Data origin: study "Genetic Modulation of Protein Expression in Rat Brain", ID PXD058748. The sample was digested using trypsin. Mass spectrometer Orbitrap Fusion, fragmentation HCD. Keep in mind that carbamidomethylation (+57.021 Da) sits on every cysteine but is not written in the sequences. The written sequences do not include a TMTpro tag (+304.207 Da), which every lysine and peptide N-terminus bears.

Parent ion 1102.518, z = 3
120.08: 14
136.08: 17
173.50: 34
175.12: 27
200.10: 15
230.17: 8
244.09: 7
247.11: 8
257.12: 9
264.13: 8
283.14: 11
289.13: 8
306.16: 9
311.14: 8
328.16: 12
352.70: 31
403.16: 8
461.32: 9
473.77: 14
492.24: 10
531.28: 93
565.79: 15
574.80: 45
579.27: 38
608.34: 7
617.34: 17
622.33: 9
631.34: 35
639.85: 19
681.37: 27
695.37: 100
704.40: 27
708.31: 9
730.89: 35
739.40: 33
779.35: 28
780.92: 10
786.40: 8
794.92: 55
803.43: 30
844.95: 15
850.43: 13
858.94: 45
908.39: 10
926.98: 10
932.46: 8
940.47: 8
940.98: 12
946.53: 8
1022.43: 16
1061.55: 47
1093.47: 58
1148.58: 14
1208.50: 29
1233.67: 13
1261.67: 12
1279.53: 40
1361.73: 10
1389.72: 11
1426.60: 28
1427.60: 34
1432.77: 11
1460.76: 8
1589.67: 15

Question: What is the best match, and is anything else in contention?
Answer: {"RQDLEDSLQAQQYFADANEAESWMR": "99%"}

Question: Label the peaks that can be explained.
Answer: b_9 2+ = 695.37; b_6 2+ = 531.28; y_9 = 1093.47; b_11 2+ = 794.92; b_6 = 1061.55; b_12 2+ = 858.94; b_7 2+ = 574.80; y_11 = 1279.53; y_4 = 579.27; b_10 2+ = 730.89; b_8 2+ = 631.34; y_12 iso1 = 1427.60; b_3 2+ = 352.70; y_10 = 1208.50; y_12 = 1426.60; y_6 = 779.35; y_1 = 175.12; b_3 = 704.40; immonium Y = 136.08; y_8 = 1022.43; b_7-H2O 2+ = 565.79; y_13 = 1589.67; int(QA) = 200.10; b_5 2+ = 473.77; b_7 = 1148.58; immonium F = 120.08; a_8 = 1233.67; b_12-NH3 2+ = 850.43; int(QAQ) = 328.16; b_13 2+ iso1 = 940.98; b_8 = 1261.67; a_10 = 1432.77; b_9 = 1389.72; y_7 = 908.39; a_9 = 1361.73; y_3 = 492.24; b_8-H2O 2+ = 622.33; int(QQ) = 257.12; y_5 = 708.31; y_2 = 306.16; b_1 = 461.32; int(ESW) = 403.16; b_10 = 1460.76; b_11-NH3 2+ = 786.40; b_5 = 946.53; y_2-NH3 = 289.13; b_13 2+ = 940.47; int(QD) = 244.09

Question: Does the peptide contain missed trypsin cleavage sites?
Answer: The count is 1, after R1.

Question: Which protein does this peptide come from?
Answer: Spectrin alpha chain, non-erythrocytic 1 (Sptan1, P16086), residues 883 to 907; number of other genes with the same peptide: 2.